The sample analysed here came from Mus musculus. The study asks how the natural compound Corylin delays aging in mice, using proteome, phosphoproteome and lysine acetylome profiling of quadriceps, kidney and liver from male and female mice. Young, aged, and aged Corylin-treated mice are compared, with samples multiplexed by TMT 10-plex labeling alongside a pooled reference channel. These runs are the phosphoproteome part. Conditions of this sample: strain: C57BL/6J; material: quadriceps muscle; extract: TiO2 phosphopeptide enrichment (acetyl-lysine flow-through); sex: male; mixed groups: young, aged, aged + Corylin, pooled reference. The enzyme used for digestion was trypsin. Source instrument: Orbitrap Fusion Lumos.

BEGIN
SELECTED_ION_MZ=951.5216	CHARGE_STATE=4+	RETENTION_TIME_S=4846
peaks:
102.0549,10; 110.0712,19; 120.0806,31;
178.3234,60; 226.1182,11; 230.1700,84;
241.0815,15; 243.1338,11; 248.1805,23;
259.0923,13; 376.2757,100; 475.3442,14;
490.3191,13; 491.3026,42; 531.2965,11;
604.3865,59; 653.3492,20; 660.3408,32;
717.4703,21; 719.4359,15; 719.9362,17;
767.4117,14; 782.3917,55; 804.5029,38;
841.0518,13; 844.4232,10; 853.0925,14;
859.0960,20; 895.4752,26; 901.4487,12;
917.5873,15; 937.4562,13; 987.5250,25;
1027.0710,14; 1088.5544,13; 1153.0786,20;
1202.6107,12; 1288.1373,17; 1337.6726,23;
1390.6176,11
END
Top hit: (tmt)-ATEEPSGTGSDELIK(tmt)SDQ(deam)VNGVLVLSLLDK(tmt) (0.80); alternatively (tmt)-ATEEPSGTGSDELIK(tmt)SDQVN(deam)GVLVLSLLDK(tmt) (0.15)
Positional isomers that this scan does not fully resolve.
Protein match: Caveolae-associated protein 1 (Cavin1, O54724) | Position in protein: 33-62 | Species: Mus musculus | Observed mass: 3802.057 Da
Fragment annotation for the first candidate: E immonium (102.0549), whole tag (230.1700), internal EE-H2O (241.0815), internal EL (243.1338), internal EE (259.0923), y1 (376.2757), y2 (491.3026), b3 (531.2965), y3 (604.3865), b4 (660.3408), y4 (717.4703), y5 (804.5029), b6 (844.4232), b7 (901.4487), y6 (917.5873), b15^2 (987.5250), b17^2 (1088.5544), b18^2 (1153.0786), b19^2 (1202.6107), b21^2 (1288.1373), b22^2 (1337.6726), b12 (1390.6176)